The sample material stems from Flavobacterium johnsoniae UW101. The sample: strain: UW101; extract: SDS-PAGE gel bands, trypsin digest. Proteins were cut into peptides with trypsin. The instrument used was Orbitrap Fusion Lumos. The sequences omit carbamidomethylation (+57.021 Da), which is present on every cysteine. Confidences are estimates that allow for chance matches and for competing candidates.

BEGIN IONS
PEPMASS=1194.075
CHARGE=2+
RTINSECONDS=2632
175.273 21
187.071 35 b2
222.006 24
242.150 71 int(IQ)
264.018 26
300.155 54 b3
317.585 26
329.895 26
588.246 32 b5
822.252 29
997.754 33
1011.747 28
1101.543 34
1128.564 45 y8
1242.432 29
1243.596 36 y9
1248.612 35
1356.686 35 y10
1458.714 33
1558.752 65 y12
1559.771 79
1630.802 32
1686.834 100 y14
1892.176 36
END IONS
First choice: GEIQCIGATTLDEYRQYIEK
Estimated confidence: fairly high, 90%
PTMs: only the fixed ones; Molecular formula: C103H163N27O36S; Theoretical neutral mass: 2386.1475 Da; Cleavages seen: 8 of 19; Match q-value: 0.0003; Protein match: ATPase AAA-2 domain protein (Fjoh_2583, A5FGR7); Position in protein: 337-356; Measured neutral mass: 2386.135 Da